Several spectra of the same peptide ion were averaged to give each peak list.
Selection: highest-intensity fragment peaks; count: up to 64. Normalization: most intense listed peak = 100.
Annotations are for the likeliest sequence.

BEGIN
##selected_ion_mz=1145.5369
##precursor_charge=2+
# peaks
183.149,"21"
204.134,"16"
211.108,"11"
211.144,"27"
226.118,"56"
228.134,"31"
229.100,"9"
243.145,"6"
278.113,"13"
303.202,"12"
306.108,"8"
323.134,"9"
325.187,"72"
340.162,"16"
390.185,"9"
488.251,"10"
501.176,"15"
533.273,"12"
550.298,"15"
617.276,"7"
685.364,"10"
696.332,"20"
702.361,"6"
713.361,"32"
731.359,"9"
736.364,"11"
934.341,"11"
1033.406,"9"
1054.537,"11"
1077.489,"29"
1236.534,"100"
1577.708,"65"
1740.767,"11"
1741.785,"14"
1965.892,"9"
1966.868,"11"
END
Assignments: {"y2": 204.134, "y3": 303.202, "y7": 736.364, "y11": 1236.534, "y14": 1577.708, "y15": 1740.767, "y17": 1965.892, "b2": 211.144, "b3": 325.187, "b5": 550.298, "b6": 713.361, "b9": 1054.537, "b5-NH3": 533.273, "b6-NH3": 696.332, "a2": 183.149, "a6": 685.364, "int(PQ)": 226.118, "int(LN)": 228.134, "int(PM)": 229.100, "int(NPQ)": 340.162, "int(PC[Carbamidomethyl]NE)": 501.176, "int(PQYPM)": 617.276, "y15 isotope": 1741.785, "y17 isotope": 1966.868}
Best match: PLNPQYPMIPC[Carbamidomethyl]NESC[Carbamidomethyl]SVVGK, good
Chemical formula: C98H156N26O31S3
Monoisotopic mass: 2289.0592 Da
Explained intensity: 82%
Cleavages seen: 8 of 19
Order not fixed by the main ion series: P1-L2, P4-Q5, P7-I9, P10-E13, S14-V17, G19-K20

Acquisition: Sampled organism(s): Escherichia coli. The data were collected using HCD fragmentation.